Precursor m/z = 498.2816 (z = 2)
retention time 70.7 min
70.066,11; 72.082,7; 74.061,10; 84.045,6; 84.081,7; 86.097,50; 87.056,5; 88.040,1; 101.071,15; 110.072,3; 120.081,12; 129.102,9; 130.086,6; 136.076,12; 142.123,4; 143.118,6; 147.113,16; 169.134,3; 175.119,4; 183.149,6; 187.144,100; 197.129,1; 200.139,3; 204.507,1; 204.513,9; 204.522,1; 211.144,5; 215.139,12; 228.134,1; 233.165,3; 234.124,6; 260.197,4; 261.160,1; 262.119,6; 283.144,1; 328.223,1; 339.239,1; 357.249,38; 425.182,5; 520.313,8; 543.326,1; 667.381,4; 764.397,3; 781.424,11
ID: TLNFYPLK, confident
Theoretical neutral mass: 994.5488 Da; Precursor error: -0.1 ppm; Share of listed intensity explained: 84%; Cleavages seen: 6 of 7; Measured neutral mass: 994.549 Da; Residues whose order the peaks leave open: T1-L2
Ions assigned:
y1 147.113
y2 260.197
y3 357.249
y4 520.313
y5 667.381
y6 781.424
b2 215.139
y1-H2O 129.102
y1-NH3 130.086
y3-H2O 339.239
y6-NH3 764.397
b2-H2O 197.129
a1 74.061
a2 187.144
int PL-CO 183.149
int LN-CO 200.139
int PL 211.144
int LN 228.134
int NF-CO 234.124
int NF 262.119
int NFY 425.182
immonium P 70.066
immonium K-NH3 84.081
immonium L/I 86.097
immonium N 87.056
immonium F 120.081
immonium Y 136.076

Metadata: Digestion was done with trypsin. Tandem mass spectra were obtained on Q Exactive.